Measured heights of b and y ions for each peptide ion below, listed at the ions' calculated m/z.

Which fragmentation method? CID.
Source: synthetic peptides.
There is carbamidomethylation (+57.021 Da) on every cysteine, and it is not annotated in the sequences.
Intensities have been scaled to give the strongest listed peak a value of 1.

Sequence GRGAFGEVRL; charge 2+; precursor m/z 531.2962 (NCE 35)
214.130=0.060 <b2>
245.132=0.016 <b5++>
271.151=0.062 <b3>
273.643=0.003 <b6++>
287.171=0.007 <y5++>
288.203=0.017 <y2>
338.164=0.011 <b7++>
342.188=0.045 <b4>
360.706=0.015 <y6++>
387.271=0.626 <y3>
396.224=0.011 <y7++>
424.735=0.047 <y8++>
465.749=1.000 <b9++>
489.257=0.060 <b5>
502.785=0.063 <y9++>
516.314=0.083 <y4>
546.278=0.032 <b6>
573.336=0.056 <y5>
675.321=0.594 <b7>
720.404=0.071 <y6>
774.389=0.068 <b8>
791.441=0.020 <y7>
848.462=0.194 <y8>
930.490=0.046 <b9>

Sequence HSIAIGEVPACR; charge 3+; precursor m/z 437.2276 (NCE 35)
168.078=0.001 <y2++>
175.119=0.003 <y1>
225.098=0.001 <b2>
252.123=0.429 <y4++>
261.655=0.002 <b5++>
290.166=0.008 <b6++>
301.658=0.047 <y5++>
335.150=0.012 <y2>
338.182=0.001 <b3>
354.687=0.114 <b7++>
366.179=0.008 <y6++>
394.690=0.029 <y7++>
404.222=1.000 <b8++>
406.187=0.048 <y3>
409.219=0.012 <b4>
451.232=0.003 <y8++>
452.748=0.006 <b9++>
488.267=0.003 <b10++>
503.239=0.790 <y4>
522.303=0.033 <b5>
543.292=0.001 <y10++>
568.282=0.006 <b11++>
579.325=0.012 <b6>
602.308=0.021 <y5>
708.367=0.313 <b7>
731.350=0.002 <y6>
788.372=0.002 <y7>
807.436=0.146 <b8>

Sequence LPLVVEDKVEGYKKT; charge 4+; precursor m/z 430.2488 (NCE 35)
126.090=0.001 <y3+++>
199.452=0.001 <y5+++>
211.144=0.039 <b2>
242.466=0.001 <y6+++>
248.160=0.002 <y2>
270.163=0.001 <y4++>
298.674=0.032 <y5++>
318.187=0.011 <y8+++>
324.228=0.005 <b3>
356.529=0.170 <y9+++>
363.195=0.002 <y6++>
376.255=0.003 <y3>
399.543=0.002 <y10+++>
412.729=0.009 <y7++>
423.297=0.006 <b4>
447.768=0.001 <b8++>
465.589=0.038 <y12+++>
476.777=0.009 <y8++>
497.303=0.017 <b9++>
503.284=0.246 <y13+++>
522.365=0.006 <b5>
533.643=0.009 <b14+++>
534.290=0.033 <y9++>
535.635=1.000 <y14+++>
539.319=0.003 <y4>
561.824=0.007 <b10++>
590.335=0.002 <b11++>
596.340=0.004 <y5>
598.812=0.032 <y10++>
648.346=0.126 <y11++>
651.408=0.019 <b6>
671.866=0.001 <b12++>
697.880=0.036 <y12++>
725.383=0.003 <y6>
735.914=0.001 <b13++>
754.422=0.008 <y13++>
766.435=0.002 <b7>
824.451=0.001 <y7>
894.529=0.001 <b8>
952.546=0.001 <y8>

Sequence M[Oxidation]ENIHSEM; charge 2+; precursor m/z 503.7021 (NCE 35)
150.058=0.115 <y1>
252.100=0.006 <y4++>
277.085=0.212 <b2>
279.101=0.032 <y2>
321.139=0.023 <b5++>
364.655=0.041 <b6++>
366.133=0.118 <y3>
391.128=0.120 <b3>
429.177=1.000 <b7++>
430.184=0.315 <y7++>
503.192=0.002 <y4>
504.212=0.013 <b4>
616.276=0.151 <y5>
641.271=0.209 <b5>
728.303=0.126 <b6>
730.319=0.294 <y6>
857.346=0.480 <b7>
859.361=0.078 <y7>